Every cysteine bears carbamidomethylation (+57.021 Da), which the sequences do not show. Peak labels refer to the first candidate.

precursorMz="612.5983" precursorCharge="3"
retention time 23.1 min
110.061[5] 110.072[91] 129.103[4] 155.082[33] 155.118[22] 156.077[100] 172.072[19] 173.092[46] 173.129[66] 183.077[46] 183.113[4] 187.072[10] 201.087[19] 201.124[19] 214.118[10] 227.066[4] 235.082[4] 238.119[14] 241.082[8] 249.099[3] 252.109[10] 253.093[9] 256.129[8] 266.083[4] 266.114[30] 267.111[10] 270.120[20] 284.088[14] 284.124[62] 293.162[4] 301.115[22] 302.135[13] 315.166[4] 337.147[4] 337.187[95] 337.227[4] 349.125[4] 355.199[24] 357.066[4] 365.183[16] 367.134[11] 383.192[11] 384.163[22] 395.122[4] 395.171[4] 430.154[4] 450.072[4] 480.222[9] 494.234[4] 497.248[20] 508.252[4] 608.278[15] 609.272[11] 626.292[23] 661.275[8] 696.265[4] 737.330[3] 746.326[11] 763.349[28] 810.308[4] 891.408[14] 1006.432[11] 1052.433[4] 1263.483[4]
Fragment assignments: imm H 110.07, y1 156.08, internal NG 172.07, a2 173.09, internal TV-CO 173.13, b2-H2O 183.08, internal TV-H2O 183.11, internal GE 187.07, b2 201.09, internal TV 201.12, internal VN 214.12, internal HE-H2O 249.10, y2-H2O 252.11, y2-NH3 253.09, internal HE 267.11, y2 270.12, b3-H2O 284.12, internal NGE 301.12, b3 302.14, internal TVN 315.17, y3-NH3 367.13, b4-H2O 383.19, y3 384.16, internal GAHE 395.17, internal NGEE 430.15, y4-NH3 480.22, internal HEIN 494.23, y4 497.25, y5-H2O 608.28, y5 626.29, y12^2 661.28, y6-NH3 746.33, y6 763.35, y8 891.41, y9 1006.43
Sequence: EATVNGEEN[+0.9840]GAHEINNH
Chance of being right: 0.99
Modified residues: deamidation on N9; Calculated mass: 1834.7718 Da; Mass error: +0.7 ppm; Backbone bonds with an ion: 11 of 16; Order taken from the database: E1-A2, V4-N5, G6-E8, G10-A11

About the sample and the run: The sample was prepared from Homo sapiens. Ion dissociation was performed by HCD.